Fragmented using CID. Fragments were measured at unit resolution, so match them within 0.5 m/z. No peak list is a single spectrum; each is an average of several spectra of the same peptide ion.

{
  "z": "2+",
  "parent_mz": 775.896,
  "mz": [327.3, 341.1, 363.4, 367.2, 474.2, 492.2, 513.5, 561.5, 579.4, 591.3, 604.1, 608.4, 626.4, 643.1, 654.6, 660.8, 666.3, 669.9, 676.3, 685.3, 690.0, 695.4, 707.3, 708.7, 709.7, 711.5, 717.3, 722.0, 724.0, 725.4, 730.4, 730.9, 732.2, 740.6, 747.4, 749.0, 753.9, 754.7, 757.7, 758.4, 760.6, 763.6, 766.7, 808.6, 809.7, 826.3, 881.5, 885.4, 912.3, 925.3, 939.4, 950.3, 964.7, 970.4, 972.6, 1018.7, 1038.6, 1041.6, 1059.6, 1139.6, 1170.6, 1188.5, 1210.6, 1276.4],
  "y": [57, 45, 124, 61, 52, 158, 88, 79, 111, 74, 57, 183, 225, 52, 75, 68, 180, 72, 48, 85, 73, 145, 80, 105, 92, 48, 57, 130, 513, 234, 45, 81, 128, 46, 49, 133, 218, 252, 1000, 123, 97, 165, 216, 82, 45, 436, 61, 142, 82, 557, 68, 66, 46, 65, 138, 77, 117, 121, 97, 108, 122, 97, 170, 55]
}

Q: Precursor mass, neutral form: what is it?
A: 1549.777 Da, found by subtracting 1.00728 from the m/z and multiplying the difference by 2.

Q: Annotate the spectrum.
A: 341.1 is b3, 363.4 is y3, 474.2 is y4-H2O, 492.2 is y4, 513.5 is b5, 579.4 is y5, 608.4 is b6-H2O, 626.4 is b6, 666.3 is y6, 669.9 is y12 2+, 707.3 is b7-H2O, 725.4 is b7, 766.7 is precursor-H2O 2+, 826.3 is y7, 885.4 is b8, 925.3 is y8, 972.6 is b9, 1038.6 is y9, 1041.6 is b10-H2O, 1059.6 is b10, 1139.6 is y10, 1170.6 is b11-H2O, 1188.5 is b11, 1210.6 is y11

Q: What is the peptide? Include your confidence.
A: VIQATLVC(+57.02)SSESTR (secure, 99%)

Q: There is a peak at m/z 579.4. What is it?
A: The peak at m/z 579.4 is y5: the last 5 residues (SESTR), charge 1+.

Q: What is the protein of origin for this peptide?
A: Inner kinetochore subunit mal2 (mal2, Q10290), residues 243 to 256.

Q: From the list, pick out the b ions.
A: b3, b5, b6, b7, b8, b9, b10 and b11.